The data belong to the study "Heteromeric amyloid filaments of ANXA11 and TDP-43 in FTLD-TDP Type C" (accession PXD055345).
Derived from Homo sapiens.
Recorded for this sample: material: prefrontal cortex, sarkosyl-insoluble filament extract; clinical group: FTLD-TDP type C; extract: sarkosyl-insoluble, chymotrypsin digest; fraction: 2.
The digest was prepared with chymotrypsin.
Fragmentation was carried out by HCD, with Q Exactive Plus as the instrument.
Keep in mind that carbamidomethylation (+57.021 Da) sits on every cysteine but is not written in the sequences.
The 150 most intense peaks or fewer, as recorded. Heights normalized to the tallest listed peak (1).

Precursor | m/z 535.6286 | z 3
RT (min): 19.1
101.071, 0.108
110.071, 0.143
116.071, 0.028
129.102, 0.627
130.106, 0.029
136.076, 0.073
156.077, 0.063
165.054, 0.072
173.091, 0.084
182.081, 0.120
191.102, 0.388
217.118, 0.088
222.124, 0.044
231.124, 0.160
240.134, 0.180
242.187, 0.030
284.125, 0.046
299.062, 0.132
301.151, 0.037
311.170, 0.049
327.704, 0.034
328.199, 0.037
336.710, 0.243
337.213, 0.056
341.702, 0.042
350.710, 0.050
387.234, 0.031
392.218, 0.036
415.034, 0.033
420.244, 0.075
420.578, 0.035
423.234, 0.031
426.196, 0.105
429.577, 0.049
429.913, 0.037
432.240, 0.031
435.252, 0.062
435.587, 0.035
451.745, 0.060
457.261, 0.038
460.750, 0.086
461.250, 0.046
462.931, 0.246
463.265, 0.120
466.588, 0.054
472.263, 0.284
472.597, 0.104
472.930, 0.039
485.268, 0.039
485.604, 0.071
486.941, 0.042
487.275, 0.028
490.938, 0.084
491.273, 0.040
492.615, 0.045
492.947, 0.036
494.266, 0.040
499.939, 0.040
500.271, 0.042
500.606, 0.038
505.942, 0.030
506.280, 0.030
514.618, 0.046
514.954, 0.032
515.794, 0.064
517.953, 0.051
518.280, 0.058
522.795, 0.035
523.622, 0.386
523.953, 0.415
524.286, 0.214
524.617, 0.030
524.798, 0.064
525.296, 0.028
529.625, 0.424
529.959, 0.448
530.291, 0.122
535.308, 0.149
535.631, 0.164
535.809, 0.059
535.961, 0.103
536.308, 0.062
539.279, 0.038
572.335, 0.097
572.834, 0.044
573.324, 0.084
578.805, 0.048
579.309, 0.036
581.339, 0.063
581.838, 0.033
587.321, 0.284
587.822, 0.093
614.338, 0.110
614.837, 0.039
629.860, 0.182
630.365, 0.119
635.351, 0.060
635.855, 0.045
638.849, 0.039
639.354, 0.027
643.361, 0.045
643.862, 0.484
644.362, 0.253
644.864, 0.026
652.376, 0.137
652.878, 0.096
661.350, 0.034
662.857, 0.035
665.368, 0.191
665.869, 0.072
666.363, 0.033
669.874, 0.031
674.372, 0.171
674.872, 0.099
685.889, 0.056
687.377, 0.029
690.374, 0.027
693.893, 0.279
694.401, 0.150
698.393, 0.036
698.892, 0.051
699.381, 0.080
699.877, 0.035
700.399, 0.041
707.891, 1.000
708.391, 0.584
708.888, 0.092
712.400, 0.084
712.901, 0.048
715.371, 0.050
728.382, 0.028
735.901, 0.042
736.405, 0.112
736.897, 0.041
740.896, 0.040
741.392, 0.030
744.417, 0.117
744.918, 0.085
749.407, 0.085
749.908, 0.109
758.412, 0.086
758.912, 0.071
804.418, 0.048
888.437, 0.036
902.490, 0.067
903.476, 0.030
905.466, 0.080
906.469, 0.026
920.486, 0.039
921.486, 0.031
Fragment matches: y2 = 191.102; y4 = 432.240; y7 = 804.418; y8 = 905.466; b5 = 587.321; b6 = 700.399; b6 2+ = 350.710; b9 2+ = 522.795; b11 2+ = 643.862; b12 2+ = 707.891; b13 2+ = 758.412; y2-H2O = 173.091; y3-H2O = 301.151; y6-H2O = 699.381; y8-NH3 = 888.437; b6-H2O 2+ = 341.702; b7-H2O 2+ = 392.218; b10-NH3 2+ = 578.805; b11-NH3 2+ = 635.351; b12-H2O 2+ = 698.892; b13-H2O 2+ = 749.407; b13-NH3 2+ = 749.908; precursor-H2O 3+ = 529.625; imm(Q) = 101.071; precursor-H2O 3+ 13C = 529.959; precursor-H2O 3+ 13C2 = 530.291; b10-NH3 2+ 13C = 579.309; b11-NH3 2+ 13C = 635.855; b11 2+ 13C = 644.362; b11 2+ 13C2 = 644.864; b12 2+ 13C = 708.391; b12 2+ 13C2 = 708.888; b13 2+ 13C = 758.912; y8 13C = 906.469
Shortlist: {"NKRSTITSREIQTA": "99%"}
Calculated mass: 1603.8642 Da
Intensity explained: 36%
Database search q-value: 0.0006
Observed mass: 1603.864 Da
Stretches of unproven order: N1-T5, S8-R9